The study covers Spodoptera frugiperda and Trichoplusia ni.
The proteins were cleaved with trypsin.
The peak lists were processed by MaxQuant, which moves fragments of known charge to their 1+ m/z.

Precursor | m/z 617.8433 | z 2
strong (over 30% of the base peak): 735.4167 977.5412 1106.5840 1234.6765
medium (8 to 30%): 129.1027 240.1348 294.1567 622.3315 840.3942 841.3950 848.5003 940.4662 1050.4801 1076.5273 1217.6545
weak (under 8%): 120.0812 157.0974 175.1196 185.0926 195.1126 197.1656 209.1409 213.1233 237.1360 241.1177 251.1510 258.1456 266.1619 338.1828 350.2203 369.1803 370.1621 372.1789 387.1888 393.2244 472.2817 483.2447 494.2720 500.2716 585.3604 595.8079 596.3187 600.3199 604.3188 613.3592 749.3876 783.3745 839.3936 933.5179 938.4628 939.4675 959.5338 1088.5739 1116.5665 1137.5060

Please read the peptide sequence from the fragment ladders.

Precursor record: m/z 617.8433 | charge 2+ | neutral mass 1233.672 Da.

y ions: C-terminus first, starting mass water plus a proton (19.018):
y1 175.1196: +156.1018 = R
y3 393.2244: +218.1048 = a gap that may be A + F (this step gives no order)
y4 494.2720: +101.0476 = T
y5 622.3315: +128.0595 = Q
y6 735.4167: +113.0852 = L/I
y7 848.5003: +113.0836 = L/I
y8 977.5412: +129.0409 = E
y9 1106.5840: +129.0428 = E
Whole peptide (MH+) minus the last y ion: 128.10 = K

b-ion ladder, read starting at the N-terminus, from a single proton (1.007):
b2 258.1456: +257.1383 = a gap that may be E + K, or R + T (this step gives no order)
b3 387.1888: +129.0432 = E
b4 500.2716: +113.0828 = L/I
b5 613.3592: +113.0876 = L/I

Combined: KEELLQT(218.1048 Da)R. These steps give only the mass of each gap. L stands for leucine or isoleucine, which have the same mass.

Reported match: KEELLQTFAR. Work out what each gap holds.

218.1048: FA, 218.106 by calculation
Calculated mass 1233.672 Da; observed 1233.672 Da.

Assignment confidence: 99%
Interpreted peaks: 120.0812: imm(F), 175.1196: y1, 240.1348: b2-H2O, 241.1177: b2-NH3, 258.1456: b2, 369.1803: b3-H2O, 370.1621: b3-NH3, 372.1789: int. EEL, 387.1888: b3, 393.2244: y3, 483.2447: b4-NH3, 494.2720: y4, 500.2716: b4, 585.3604: a5, 604.3188: y5-H2O, 613.3592: b5, 622.3315: y5, 735.4167: y6, 848.5003: y7, 959.5338: y8-H2O, 977.5412: y8, 1088.5739: y9-H2O, 1106.5840: y9, 1234.6765: prec